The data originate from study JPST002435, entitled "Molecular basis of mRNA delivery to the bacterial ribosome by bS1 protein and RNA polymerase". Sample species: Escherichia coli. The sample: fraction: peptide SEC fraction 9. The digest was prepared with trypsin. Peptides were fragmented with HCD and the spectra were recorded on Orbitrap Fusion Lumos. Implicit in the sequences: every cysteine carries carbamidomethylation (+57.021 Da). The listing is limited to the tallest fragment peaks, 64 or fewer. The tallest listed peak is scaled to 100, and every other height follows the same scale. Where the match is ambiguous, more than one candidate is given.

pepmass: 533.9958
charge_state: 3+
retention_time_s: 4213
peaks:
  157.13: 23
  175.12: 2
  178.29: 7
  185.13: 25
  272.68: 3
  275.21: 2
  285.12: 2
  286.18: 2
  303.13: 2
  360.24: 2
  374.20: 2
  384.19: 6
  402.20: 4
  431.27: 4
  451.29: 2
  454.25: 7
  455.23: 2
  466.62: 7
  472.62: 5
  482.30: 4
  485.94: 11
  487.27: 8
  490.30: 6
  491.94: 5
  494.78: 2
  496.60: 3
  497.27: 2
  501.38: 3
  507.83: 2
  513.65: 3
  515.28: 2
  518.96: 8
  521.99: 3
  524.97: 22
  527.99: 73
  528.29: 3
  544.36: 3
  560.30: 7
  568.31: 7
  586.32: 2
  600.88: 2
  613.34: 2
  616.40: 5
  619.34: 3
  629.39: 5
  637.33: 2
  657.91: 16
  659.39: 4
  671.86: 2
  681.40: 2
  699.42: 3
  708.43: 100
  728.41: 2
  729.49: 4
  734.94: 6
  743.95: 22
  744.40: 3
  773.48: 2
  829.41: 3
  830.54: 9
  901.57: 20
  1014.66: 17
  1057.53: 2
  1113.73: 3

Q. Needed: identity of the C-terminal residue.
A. Lysine, written K.

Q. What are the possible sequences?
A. LATGGSVIATIDLLKK
Certainty: secure
Could also be: none in contention

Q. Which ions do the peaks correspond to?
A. y2 = 275.21, y4 = 501.38, y5 = 616.40, y6 = 729.49, y7 = 830.54, y8 = 901.57, y8^2+ = 451.29, y9 = 1014.66, y9^2+ = 507.83, y10 = 1113.73, y11^2+ = 600.88, y12^2+ = 629.39, y13^2+ = 657.91, y14^2+ = 708.43, y14^3+ = 472.62, y15^2+ = 743.95, b2 = 185.13, b3 = 286.18, b7 = 586.32, y14-H2O^2+ = 699.42, y15-H2O^2+ = 734.94, b7-H2O = 568.31, b8-H2O = 681.40, a2 = 157.13, prec-H2O^3+ = 527.99, int TGGS = 303.13